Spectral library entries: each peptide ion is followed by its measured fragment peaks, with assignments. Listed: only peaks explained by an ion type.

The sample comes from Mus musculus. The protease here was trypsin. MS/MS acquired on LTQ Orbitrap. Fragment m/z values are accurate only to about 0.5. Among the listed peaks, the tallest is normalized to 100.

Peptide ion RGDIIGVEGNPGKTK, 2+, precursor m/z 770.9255
1011.57; 100 (b10)
761.73; 80 (precursor-H2O 2+)
711.33; 66 (b7)
1012.45; 58 (b10 M+1)
840.47; 33 (b8)
1165.74; 30 (b12)
329.11; 30 (b3)
530.28; 30 (y5)
1293.67; 27 (b13)
712.30; 26 (b7 M+1)
555.20; 25 (b5)
Confidence: high, 99%